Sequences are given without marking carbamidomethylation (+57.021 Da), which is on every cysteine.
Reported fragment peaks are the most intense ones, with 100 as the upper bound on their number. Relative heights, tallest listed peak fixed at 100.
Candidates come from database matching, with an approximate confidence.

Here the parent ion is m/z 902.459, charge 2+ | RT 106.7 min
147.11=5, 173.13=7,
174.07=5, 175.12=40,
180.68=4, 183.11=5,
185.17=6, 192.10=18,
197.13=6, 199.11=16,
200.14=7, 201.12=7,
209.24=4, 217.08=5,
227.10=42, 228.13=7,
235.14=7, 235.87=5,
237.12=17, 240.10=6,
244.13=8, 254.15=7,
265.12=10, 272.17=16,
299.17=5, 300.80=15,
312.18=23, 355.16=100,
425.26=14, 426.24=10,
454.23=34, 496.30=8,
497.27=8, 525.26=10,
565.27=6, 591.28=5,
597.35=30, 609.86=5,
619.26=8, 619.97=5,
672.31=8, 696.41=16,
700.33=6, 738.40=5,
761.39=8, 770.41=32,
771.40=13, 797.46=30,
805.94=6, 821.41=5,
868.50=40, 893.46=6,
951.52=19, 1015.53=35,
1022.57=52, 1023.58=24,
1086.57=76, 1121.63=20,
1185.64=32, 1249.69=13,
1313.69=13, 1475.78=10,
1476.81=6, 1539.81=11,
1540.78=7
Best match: YTPEQVAM[Oxidation]ATVTALHR
Confidence: almost certain
Calculated monoisotopic mass: 1802.8985 Da; Matched intensity: 74%; Bond coverage: 13 of 15; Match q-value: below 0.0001; Residues the ladder does not order: Y1-T2, P3-E4
Interpreted peaks: 175.12 [y1], 312.18 [y2], 425.26 [y3], 496.30 [y4], 597.35 [y5], 696.41 [y6], 797.46 [y7], 868.50 [y8], 1015.53 [y9], 1086.57 [y10], 1185.64 [y11], 1313.69 [y12], 770.41 [y14++], 265.12 [b2], 619.26 [b5], 426.24 [y8-NH3++], 1022.57 [y10-CH4SO], 1249.69 [y12-CH4SO], 738.40 [y14-CH4SO++], 761.39 [y14-H2O++], 700.33 [b6-H2O], 237.12 [a2], 893.46 [parent-H2O++], 173.13 [internal TV-CO], 183.11 [internal TV-H2O], 199.11 [internal TP], 200.14 [internal QV-CO], 201.12 [internal TV], 227.10 [internal PE], 228.13 [internal QV], 299.17 [internal QVA], 355.16 [internal PEQ], 454.23 [internal PEQV], 525.26 [internal PEQVA]

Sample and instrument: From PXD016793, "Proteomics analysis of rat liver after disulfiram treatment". The sample originates from Rattus norvegicus. Conditions of this sample: strain: Sprague-Dawley; material: liver; treatment: disulfiram; dose: 100 mg/kg body weight; medium: standard diet; time: 12 weeks. The digestion used trypsin. Instrument and fragmentation method: Q Exactive, HCD.